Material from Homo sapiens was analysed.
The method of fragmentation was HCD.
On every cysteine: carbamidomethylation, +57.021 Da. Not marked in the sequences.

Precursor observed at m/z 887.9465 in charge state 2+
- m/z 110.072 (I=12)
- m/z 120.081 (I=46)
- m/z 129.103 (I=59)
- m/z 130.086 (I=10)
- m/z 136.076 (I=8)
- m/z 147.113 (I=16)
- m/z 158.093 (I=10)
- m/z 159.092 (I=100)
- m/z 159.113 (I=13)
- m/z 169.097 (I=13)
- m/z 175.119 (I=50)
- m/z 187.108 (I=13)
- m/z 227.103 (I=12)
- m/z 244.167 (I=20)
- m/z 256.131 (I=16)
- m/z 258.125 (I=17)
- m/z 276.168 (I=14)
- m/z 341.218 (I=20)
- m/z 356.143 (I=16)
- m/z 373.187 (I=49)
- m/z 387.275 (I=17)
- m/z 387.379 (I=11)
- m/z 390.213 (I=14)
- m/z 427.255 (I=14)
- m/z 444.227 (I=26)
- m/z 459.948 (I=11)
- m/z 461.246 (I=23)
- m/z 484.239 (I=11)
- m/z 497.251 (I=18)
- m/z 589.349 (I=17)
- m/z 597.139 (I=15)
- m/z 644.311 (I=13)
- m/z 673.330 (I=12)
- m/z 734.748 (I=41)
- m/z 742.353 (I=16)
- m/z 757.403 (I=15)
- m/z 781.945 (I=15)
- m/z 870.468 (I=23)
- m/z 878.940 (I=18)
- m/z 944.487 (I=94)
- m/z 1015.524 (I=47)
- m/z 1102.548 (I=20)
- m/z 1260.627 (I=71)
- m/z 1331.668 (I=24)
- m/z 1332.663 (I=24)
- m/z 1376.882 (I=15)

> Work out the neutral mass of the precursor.
M = (m/z − 1.00728) × 2 = 1773.878 Da.

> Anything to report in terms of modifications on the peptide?
No.

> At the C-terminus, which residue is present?
Lysine, symbol K.

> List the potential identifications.
SVWAAGTSAPEEKGWAK - very strong

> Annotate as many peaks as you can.
129.103 [y1-18], 130.086 [y1-17], 147.113 [y1], 159.092 [imm. W], 159.113 [a2], 169.097 [b2-18], 187.108 [b2], 227.103 [int(PE)], 256.131 [int(SAP)], 258.125 [int(WA)], 373.187 [b3], 444.227 [b4], 461.246 [y4], 484.239 [int(PEEK)], 497.251 [b5-18], 589.349 [y5], 673.330 [b7], 742.353 [b8-18], 878.940 [precursor-18(2+)], 944.487 [y8], 1015.524 [y9], 1102.548 [y10], 1260.627 [y12], 1331.668 [y13], 1332.663 [y13 iso1]

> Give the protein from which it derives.
Serine/threonine-protein phosphatase 6 regulatory subunit 2 (PPP6R2, O75170), residues 737 to 753.

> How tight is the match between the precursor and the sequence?
Calculated m/z: 887.9416; error: +5.5 ppm.

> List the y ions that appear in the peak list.
y1, y4, y5, y8, y9, y10, y12 and y13.

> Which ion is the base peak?
The peak at m/z 159.092 is the ion imm. W, which here means the immonium ion of tryptophan.